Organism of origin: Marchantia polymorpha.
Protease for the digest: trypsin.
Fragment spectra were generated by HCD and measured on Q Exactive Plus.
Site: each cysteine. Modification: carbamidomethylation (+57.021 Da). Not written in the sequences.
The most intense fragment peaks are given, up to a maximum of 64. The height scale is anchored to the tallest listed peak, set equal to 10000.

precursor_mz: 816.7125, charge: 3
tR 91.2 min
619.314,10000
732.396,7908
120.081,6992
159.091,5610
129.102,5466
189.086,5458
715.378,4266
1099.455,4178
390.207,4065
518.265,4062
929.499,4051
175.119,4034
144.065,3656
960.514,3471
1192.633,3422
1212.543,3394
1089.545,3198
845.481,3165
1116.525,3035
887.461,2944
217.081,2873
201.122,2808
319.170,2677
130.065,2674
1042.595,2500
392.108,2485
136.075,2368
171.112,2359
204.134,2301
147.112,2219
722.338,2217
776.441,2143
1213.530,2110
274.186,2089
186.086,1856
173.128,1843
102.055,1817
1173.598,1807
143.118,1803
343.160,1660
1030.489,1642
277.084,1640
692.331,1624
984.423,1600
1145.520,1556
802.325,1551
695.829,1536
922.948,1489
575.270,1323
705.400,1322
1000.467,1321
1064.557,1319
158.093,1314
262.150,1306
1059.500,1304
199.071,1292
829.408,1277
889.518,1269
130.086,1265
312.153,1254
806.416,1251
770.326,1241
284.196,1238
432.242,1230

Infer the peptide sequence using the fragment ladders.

Precursor at m/z 816.7125 and 3+, hence neutral mass 2447.116 Da.

y-ion ladder, read starting at the C-terminus, from H2O plus a proton (19.018):
y1 175.119: +156.101 = R
y2 262.150: +87.031 = S
y3 319.170: +57.020 = G
y4 390.207: +71.037 = A
y5 518.265: +128.058 = Q
y6 619.314: +101.049 = T
y7 732.396: +113.082 = L/I
y8 845.481: +113.085 = L/I
y9 960.514: +115.033 = D
y10 1089.545: +129.031 = E
From the last y ion to the whole peptide (MH+): 1358.58 = an unassigned stretch

b series, N-terminal residue first, counted from a proton (1.007):
b 575.270: +574.263 = an unassigned stretch
b 722.338: +147.068 = F
b 984.423: +262.085 = a gap (could be D + F, or M + M, in either order)
b 1099.455: +115.032 = D
b 1212.543: +113.088 = L/I

From b 1212.543, y 1089.545 and the neutral mass: 147.04 = M(+15.99)

Putting the steps together: <gap 574.263>F<gap 262.085>DLM[Oxidation]EDLLTQAGSR. This is not a full sequence. Read L as L or I.

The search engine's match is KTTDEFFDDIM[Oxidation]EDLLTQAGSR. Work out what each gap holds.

574.263 Da is KTTDE, whose residues add up to 574.260.
262.085 Da is FD, whose residues add up to 262.095.
The peptide's calculated mass is 2447.116 Da.

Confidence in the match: 99%
Explained peaks: y6 = 619.31, y7 = 732.40, imm(F) = 120.08, int(TD-CO) = 189.09, y7-NH3 = 715.38, b9 = 1099.46, y4 = 390.21, y5 = 518.27, y1 = 175.12, y9 = 960.51, b10 = 1212.54, y10 = 1089.55, y8 = 845.48, int(TD) = 217.08, y3 = 319.17, int(M[Oxidation]ED) = 392.11, b6 = 722.34, imm(E) = 102.06, int(M[Oxidation]E) = 277.08, b8 = 984.42, b13 2+ = 802.33, b5 = 575.27, y1-NH3 = 158.09, y2 = 262.15, int(TD-H2O) = 199.07